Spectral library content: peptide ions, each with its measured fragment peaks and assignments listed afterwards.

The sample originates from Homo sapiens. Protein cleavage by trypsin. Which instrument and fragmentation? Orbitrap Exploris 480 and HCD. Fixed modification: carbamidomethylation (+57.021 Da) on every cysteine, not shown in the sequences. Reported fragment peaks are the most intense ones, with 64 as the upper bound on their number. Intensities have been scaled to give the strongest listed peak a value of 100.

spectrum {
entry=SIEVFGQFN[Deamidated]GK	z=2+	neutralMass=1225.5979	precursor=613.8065
|m/z|rel_int|Ion|
|-----|-----|-----|
|1026.489|39|y9|
|1008.479|7|y9-18|
|954.497|1||
|941.533|4||
|897.447|26|y8|
|879.436|1||
|870.494|4||
|823.360|2||
|807.461|1||
|798.378|49|y7|
|797.394|1||
|781.354|1|y7-17|
|780.367|3||
|739.359|1||
|723.426|3||
|694.852|1||
|694.319|1||
|651.310|31|y6|
|646.279|1||
|645.317|1||
|634.283|2|y6-17|
|633.298|2||
|595.252|4||
|594.288|3|y5|
|577.262|1|y5-17|
|538.347|1||
|531.251|1||
|466.230|12|y4|
|448.219|2|y4-18|
|448.183|1|internal GQFN[Deamidated]|
|429.234|7|b4|
|416.225|2||
|401.240|2|a4|
|399.693|4|y7^2+|
|358.176|2||
|357.177|2||
|333.156|5|internal FGQ|
|330.179|1||
|330.166|36|b3|
|319.161|14|y3|
|312.156|2|b3-18|
|286.140|2||
|254.150|1||
|243.134|3|internal IE|
|234.124|1||
|229.119|6|internal EV|
|227.294|8||
|211.108|2|internal EV-18|
|204.134|8|y2|
|204.098|1||
|201.123|54|b2|
|186.088|2|internal GQ|
|183.113|5|b2-18|
|175.119|1||
|173.129|100|a2|
|157.134|3||
|155.118|1||
|147.113|3|y1|
|136.076|3||
|133.061|3||
|130.086|2|y1-17|
|129.102|3|y1-18|
|128.107|3||
|120.081|13|imm(F)|
}
Probability correct: 99%